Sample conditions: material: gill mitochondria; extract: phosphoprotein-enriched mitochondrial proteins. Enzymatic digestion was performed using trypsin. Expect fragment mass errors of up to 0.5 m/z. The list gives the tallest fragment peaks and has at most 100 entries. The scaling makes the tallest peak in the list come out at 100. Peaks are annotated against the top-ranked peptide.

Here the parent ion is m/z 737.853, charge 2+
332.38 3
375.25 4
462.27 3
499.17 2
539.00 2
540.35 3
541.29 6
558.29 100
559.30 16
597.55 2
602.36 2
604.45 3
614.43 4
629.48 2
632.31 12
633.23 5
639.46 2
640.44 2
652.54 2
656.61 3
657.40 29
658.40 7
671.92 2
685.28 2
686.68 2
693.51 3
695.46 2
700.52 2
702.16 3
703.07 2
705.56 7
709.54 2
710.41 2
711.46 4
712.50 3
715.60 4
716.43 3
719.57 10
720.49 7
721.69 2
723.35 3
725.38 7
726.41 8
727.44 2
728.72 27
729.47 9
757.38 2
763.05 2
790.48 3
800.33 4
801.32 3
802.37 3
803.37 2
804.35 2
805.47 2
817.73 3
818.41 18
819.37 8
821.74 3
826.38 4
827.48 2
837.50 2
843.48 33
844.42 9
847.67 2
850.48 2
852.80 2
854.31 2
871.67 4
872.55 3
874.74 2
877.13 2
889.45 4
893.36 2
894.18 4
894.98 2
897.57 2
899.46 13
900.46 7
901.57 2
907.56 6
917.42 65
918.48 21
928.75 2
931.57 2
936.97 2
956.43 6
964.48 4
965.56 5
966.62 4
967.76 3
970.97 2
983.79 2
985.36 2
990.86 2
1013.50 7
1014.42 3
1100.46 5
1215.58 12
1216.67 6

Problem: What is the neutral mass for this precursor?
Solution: That works out to 1473.691 Da: (m/z − 1.00728) × 2.

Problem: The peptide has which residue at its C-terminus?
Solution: K, that is, lysine.

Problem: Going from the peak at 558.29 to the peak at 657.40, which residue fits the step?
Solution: The separation is 99.11, consistent with valine (V) at residue mass 99.07.

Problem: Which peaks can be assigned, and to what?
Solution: 558.29 = y5, 657.40 = y6 +V, 843.48 = y7 +W, 956.43 = y8 +L, 1013.50 = y9 +G, 1215.58 = y11 +DS, 632.31 = b6, 818.41 = b7 +W, 917.42 = b8 +V, 541.29 = y5-NH3, 826.38 = y7-NH3, 800.33 = b7-H2O, 899.46 = b8-H2O, 728.72 = precursor-H2O(2+), 559.30 = y5 13C, 633.23 = b6 13C, 658.40 = y6 13C, 801.32 = b7-H2O 13C, 819.37 = b7 13C, 827.48 = y7-NH3 13C, 844.42 = y7 13C, 900.46 = b8-H2O 13C, 918.48 = b8 13C, 1216.67 = y11 13C

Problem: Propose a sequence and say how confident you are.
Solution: C[+57.0215]VDSGLWVPEANK
Posterior probability: 0.99

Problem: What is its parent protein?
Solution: Hsp90 chaperone protein kinase-targeting subunit (A0A8W8JDB6), residues 335 to 347 (shared; other genes: 2).

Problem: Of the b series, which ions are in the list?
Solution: b6, b7 and b8.